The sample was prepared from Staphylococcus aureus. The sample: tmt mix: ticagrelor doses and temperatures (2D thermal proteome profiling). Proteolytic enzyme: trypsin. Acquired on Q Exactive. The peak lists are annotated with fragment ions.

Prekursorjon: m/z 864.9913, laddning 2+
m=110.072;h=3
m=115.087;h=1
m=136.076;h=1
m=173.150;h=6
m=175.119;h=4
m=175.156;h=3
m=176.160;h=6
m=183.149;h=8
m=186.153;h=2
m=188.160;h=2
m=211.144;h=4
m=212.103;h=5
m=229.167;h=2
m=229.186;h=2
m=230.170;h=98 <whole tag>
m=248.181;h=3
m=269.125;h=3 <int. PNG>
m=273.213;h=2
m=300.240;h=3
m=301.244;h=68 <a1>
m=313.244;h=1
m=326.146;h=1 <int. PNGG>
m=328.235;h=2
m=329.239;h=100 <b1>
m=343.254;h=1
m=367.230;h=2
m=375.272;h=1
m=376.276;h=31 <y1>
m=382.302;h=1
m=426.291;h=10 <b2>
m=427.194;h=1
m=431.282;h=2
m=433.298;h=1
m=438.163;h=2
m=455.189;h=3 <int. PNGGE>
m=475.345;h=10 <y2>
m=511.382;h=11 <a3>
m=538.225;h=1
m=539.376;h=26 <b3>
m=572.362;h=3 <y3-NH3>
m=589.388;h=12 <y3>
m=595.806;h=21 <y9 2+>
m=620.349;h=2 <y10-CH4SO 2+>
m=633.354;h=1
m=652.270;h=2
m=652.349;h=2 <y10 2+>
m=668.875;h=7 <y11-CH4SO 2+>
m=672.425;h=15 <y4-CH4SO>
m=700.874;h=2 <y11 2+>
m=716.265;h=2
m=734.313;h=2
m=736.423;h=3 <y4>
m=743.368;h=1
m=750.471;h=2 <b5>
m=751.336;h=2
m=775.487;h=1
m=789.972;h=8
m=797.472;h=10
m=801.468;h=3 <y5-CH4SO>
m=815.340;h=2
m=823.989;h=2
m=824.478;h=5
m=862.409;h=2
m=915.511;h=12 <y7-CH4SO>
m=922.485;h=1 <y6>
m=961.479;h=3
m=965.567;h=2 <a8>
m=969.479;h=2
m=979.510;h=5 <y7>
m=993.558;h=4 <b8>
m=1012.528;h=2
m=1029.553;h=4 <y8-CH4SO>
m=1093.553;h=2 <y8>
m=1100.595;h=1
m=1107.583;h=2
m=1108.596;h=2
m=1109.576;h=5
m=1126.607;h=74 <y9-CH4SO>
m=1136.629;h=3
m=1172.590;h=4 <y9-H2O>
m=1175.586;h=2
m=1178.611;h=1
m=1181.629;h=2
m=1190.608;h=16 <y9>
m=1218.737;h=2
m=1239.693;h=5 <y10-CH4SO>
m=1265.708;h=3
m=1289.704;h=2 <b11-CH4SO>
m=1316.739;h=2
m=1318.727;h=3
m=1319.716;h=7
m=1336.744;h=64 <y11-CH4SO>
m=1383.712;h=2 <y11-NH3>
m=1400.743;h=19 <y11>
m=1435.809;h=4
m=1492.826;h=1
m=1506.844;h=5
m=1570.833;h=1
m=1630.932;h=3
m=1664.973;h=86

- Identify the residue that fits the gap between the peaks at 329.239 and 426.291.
  Here the gap is 97.052, a match for proline (P) with its residue mass of 97.053.

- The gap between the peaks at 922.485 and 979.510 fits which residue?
  The separation is 57.025, consistent with glycine (G) at residue mass 57.021.

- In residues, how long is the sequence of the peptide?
  Peptide length = 12 residues.

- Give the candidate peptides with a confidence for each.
  [TMT6plex]-VPLPNGGEM[Oxidation]NVK[TMT6plex] (99%)

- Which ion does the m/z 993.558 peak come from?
  The ion at m/z 993.558 is b8, corresponding to the first 8 residues (VPLPNGGE), charge 1+.

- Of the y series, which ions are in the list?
  y1, y2, y3, y4, y6, y7, y8, y9, y10 and y11.

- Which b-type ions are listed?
  b1, b2, b3, b5 and b8.